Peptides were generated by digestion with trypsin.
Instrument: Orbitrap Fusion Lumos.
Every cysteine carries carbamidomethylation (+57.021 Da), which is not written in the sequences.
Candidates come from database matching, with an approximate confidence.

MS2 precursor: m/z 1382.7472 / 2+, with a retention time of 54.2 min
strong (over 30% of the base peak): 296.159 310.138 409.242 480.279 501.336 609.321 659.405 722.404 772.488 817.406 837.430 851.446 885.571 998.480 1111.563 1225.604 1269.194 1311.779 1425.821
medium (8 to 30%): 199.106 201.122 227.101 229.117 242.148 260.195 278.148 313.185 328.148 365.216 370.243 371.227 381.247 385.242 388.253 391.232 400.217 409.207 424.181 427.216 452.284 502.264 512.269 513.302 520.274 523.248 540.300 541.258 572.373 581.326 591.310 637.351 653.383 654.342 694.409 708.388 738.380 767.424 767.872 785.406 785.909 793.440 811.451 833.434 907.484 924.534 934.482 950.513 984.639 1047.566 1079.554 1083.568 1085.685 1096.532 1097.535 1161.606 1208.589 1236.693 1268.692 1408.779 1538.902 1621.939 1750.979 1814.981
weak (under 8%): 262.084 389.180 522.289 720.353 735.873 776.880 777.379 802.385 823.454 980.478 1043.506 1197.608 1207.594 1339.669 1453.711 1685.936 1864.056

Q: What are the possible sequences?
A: {"VEPPTLAEIEM[+15.9949]INPETVIISAIQLK": "95%", "VEPTPLAEIEM[+15.9949]INPETVIISAIQLK": "5%"}
The order of two neighbouring residues is in doubt.

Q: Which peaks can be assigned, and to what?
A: 201.12: a2, 229.12: b2, 260.20: y2, 278.15: int PPT-18, 296.16: int PPT, 310.14: int PET-18, 313.19: int AIQ, 328.15: int PET, 370.24: y3-18, 371.23: y3-17, 385.24: int IISA, 388.25: y3, 400.22: int SAIQ, 409.24: int PPTL, 427.22: int PETV, 480.28: int PPTLA, 501.34: y4, 512.27: int PTLAE, 540.30: int PETVI, 572.37: y5, 609.32: int PPTLAE, 637.35: b6, 653.38: int PETVII, 659.41: y6, 708.39: b7, 772.49: y7, 837.43: b8, 885.57: y8, 950.51: b9, 984.64: y9, 1079.55: b10, 1085.69: y10, 1208.59: b11-18, 1236.69: y23-64^2, 1268.69: y23^2, 1269.19: y23^2 M+1, 1311.78: y12, 1339.67: b12, 1425.82: y13, 1453.71: b13, 1538.90: y14, 1621.94: y15-64, 1685.94: y15, 1750.98: y16-64, 1814.98: y16, 1864.06: y17-64

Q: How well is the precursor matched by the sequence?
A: Computed m/z 1382.7563, giving -6.6 ppm error.

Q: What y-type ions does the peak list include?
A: y2, y3, y4, y5, y6, y7, y8, y9, y10, y12, y13, y14, y15, y16 and y23.